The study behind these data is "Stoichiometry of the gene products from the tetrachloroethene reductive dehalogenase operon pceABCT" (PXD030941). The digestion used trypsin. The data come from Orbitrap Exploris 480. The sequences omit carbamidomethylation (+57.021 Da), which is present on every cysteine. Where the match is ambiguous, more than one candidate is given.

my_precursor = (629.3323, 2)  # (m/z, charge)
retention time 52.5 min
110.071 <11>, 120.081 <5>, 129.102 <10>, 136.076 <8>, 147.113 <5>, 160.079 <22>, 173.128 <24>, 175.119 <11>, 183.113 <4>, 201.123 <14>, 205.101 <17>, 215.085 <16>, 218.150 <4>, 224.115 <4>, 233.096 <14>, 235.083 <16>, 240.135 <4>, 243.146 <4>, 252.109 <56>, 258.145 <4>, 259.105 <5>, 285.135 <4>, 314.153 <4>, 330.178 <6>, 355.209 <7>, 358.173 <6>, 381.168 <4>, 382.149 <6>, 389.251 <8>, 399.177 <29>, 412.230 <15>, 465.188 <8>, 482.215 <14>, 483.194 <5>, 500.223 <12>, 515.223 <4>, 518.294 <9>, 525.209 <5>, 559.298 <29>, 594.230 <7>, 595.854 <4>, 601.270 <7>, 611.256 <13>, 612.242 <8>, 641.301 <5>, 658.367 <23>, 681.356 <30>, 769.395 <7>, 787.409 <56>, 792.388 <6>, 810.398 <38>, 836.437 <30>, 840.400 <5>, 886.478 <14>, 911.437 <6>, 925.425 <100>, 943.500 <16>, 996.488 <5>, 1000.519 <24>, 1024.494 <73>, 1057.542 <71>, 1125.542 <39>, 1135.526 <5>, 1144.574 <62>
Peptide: LSGGGVEVFGHAK
How sure: secure, 99%
Next best: none found
Mods: none
Formula: C56H88N16O17
Monoisotopic mass: 1256.6513 Da
Error: -1.0 ppm
Bond coverage: 12 of 12
Specificity: one end was not made by the enzyme
Matched peaks: 110.071 = Imm-H, 120.081 = Imm-F, 129.102 = y(1)-H2O, 147.113 = y(1), 173.128 = a(2), 183.113 = b(2)-H2O, 201.123 = b(2), 218.150 = y(2), 240.135 = b(3)-H2O, 258.145 = b(3), 259.105 = int(SGGG), 355.209 = y(3), 412.230 = y(4), 559.298 = y(5), 658.367 = y(6), 681.356 = b(8)-H2O, 769.395 = y(7)-H2O, 787.409 = y(7), 886.478 = y(8), 943.500 = y(9), 1000.519 = y(10), 1057.542 = y(11), 1144.574 = y(12)